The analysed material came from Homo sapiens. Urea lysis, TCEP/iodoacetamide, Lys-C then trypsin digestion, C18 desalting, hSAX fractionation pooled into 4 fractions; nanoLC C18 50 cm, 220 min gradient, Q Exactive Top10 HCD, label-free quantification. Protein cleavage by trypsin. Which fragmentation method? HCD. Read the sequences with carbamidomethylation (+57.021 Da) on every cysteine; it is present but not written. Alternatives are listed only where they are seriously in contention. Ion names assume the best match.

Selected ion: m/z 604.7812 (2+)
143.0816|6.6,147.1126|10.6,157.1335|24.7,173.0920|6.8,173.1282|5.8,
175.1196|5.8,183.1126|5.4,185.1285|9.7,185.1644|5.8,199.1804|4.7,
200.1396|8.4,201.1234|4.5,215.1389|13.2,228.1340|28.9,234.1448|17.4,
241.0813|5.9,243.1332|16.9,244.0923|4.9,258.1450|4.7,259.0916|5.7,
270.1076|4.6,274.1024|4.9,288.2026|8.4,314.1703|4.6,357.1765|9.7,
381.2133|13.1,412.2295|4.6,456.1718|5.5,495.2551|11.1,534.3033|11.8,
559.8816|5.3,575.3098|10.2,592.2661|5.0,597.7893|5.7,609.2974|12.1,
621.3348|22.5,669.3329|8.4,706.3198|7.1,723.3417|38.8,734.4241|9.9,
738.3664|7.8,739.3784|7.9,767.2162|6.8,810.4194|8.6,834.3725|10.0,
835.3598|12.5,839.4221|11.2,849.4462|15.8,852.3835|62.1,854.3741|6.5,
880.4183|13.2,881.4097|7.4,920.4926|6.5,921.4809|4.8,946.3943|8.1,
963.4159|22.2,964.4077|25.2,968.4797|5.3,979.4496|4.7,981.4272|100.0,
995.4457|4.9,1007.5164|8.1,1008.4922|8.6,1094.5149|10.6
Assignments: 147.1126 y1 +K, 234.1448 y2 +S, 381.2133 y3 +F, 495.2551 y4 +N, 609.2974 y5 +N, 723.3417 y6 +N, 852.3835 y7 +E, 981.4272 y8 +E, 1094.5149 y9 +I, 228.1340 b2 +[+43.0058]-AI, 357.1765 b3 +E, 592.2661 y5-NH3, 706.3198 y6-NH3, 834.3725 y7-H2O, 835.3598 y7-NH3, 963.4159 y8-H2O, 964.4077 y8-NH3, 200.1396 a2, 215.1389 internal IE-CO, 241.0813 internal EE-H2O, 243.1332 internal IE, 244.0923 internal EN, 259.0916 internal EE
Possible peptides:
1. [+43.0058]-AIEENNNFSK, 80%
2. [+43.0058]-ALEENNNFSK, 15%
Leucine and isoleucine cannot be told apart here.
Neutral mass: 1207.548 Da